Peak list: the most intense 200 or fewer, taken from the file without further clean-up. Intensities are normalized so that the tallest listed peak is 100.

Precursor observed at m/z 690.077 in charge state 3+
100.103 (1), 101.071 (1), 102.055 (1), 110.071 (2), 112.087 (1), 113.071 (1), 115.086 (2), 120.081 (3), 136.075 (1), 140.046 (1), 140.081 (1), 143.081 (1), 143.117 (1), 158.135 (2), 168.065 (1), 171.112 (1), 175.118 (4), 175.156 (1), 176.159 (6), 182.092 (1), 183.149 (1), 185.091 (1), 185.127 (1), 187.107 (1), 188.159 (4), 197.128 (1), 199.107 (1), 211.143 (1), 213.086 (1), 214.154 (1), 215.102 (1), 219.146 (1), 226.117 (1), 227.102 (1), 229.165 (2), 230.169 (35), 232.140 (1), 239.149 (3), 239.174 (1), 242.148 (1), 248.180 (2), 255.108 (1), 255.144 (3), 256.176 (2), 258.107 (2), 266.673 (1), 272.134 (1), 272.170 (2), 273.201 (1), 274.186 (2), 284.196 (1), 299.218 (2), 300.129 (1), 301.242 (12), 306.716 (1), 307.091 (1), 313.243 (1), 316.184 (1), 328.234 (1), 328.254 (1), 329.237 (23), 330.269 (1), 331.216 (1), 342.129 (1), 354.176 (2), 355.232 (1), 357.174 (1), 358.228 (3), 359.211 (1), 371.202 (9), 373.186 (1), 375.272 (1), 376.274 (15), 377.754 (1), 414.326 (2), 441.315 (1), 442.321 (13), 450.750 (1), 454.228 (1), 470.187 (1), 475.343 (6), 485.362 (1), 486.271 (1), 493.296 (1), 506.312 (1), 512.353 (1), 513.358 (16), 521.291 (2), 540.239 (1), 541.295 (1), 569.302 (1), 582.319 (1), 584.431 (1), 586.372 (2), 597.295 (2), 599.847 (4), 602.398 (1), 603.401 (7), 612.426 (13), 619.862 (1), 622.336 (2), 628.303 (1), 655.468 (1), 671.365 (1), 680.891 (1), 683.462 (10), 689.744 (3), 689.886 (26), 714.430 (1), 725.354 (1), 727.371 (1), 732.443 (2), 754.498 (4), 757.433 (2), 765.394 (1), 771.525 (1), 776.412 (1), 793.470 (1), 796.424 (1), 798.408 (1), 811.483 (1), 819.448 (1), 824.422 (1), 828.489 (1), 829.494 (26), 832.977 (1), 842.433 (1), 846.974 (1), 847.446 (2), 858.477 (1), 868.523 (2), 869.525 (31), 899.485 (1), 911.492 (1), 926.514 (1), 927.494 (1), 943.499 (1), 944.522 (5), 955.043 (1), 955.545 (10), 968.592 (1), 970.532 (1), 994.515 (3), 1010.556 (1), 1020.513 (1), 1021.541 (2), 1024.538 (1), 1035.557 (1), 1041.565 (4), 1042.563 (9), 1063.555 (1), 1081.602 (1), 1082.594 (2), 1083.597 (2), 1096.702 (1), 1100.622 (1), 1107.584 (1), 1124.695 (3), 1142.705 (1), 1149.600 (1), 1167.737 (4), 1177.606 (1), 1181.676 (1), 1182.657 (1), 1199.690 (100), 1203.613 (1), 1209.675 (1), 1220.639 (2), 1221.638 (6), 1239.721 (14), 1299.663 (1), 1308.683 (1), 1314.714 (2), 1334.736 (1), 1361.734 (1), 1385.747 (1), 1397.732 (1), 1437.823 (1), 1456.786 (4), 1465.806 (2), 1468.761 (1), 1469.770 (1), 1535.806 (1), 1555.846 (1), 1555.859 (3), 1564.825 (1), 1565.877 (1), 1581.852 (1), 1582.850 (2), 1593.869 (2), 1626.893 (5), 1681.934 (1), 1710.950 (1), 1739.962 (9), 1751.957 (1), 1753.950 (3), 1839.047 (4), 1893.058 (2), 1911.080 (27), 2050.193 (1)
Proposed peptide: (tmt)-VIAVAADVRDPEQVK(tmt) 99%
Monoisotopic mass: 2067.2094 Da; Matched intensity: 63%; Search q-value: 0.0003; Precursor neutral mass: 2067.209 Da; Stretches of unproven order: none
Peak labels:
101.071	immonium Q
102.055	immonium E
112.087	immonium R-NH3
115.086	AA-CO internal
143.081	AA internal
143.117	AV-CO internal
171.112	AV internal
185.091	DP-CO internal
185.127	IA internal
187.107	DV-CO internal
199.107	PE-CO internal
213.086	DP internal
215.102	DV internal
227.102	PE internal
230.169	tag ion
242.148	AVA internal
256.176	VR internal
258.107	EQ internal
272.134	RD internal
284.196	IAV internal
301.242	a(1)
329.237	b(1)
342.129	DPE internal
355.232	IAVA internal
357.174	EQV internal
371.202	DVR internal
376.274	y(1)
414.326	a(2)
442.321	b(2)
454.228	PEQV internal
470.187	DPEQ internal
475.343	y(2)
485.362	a(3)
513.358	b(3)
584.431	a(4)
586.372	y(3)-NH3
603.401	y(3)
612.426	b(4)
655.468	a(5)
683.462	b(5)
714.430	y(4)-H2O
732.443	y(4)
754.498	b(6)
811.483	y(5)-H2O
829.494	y(5)
846.974	b(14)++
869.525	b(7)
926.514	y(6)-H2O
927.494	y(6)-NH3
944.522	y(6)
968.592	b(8)
1096.702	a(9)
1100.622	y(7)
1124.695	b(9)
1181.676	y(8)-H2O
1182.657	y(8)-NH3
1199.690	y(8)
1239.721	b(10)
1314.714	y(9)
1385.747	y(10)
1437.823	a(12)
1456.786	y(11)
1465.806	b(12)
1555.859	y(12)
1565.877	a(13)
1593.869	b(13)
1626.893	y(13)

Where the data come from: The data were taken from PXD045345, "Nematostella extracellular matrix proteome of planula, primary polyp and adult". Sample organism: Nematostella vectensis. Experimental condition: material: decellularized mesoglea (extracellular matrix). Protein cleavage by trypsin. The instrument in this experiment was Q Exactive.